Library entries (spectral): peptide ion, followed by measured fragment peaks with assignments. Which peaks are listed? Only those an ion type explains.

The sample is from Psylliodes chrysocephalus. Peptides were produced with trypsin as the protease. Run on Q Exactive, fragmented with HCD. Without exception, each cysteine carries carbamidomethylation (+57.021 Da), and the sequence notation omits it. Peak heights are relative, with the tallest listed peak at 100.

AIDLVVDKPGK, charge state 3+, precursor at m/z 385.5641
84.081 8 imm. K-NH3
86.097 89 imm. L/I
129.102 18 y1-H2O
130.086 6 y1-NH3
147.113 22 y1
157.133 100 a2
185.128 16 b2
301.187 32 y3
328.189 11 DLV internal
371.727 16 y7²⁺
429.280 12 y4
544.309 18 y5
643.377 39 y6
742.447 26 y7
P(correct): 99%

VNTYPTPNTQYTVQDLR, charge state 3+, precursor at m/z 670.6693
175.119 32 y1
214.118 46 b2
288.203 66 y2
297.156 36 b3-H2O
315.165 45 b3
531.288 21 y4
630.361 33 y5
658.831 31 y11-H2O²⁺
667.838 35 y11²⁺
731.407 65 y6
877.434 22 y7-NH3
894.468 100 y7
P(correct): 99%

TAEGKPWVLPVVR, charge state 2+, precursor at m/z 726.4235
145.097 10 a2
173.092 23 b2
175.119 6 y1
186.124 30 GK internal
297.155 12 EGK-H2O internal
302.134 11 b3
315.166 13 EGK internal
341.145 4 b4-H2O
359.156 10 b4
383.211 3 PWV internal
386.203 2 AEGK internal
453.283 3 y4-NH3
469.240 4 b5-H2O
470.309 9 y4
483.300 8 y8²⁺
487.251 8 b5
547.348 3 y9²⁺
575.859 4 y10²⁺
583.393 7 y5
640.383 3 y11²⁺
682.461 6 y6
868.541 5 y7
965.593 100 y8
1150.703 3 y10
P(correct): 99%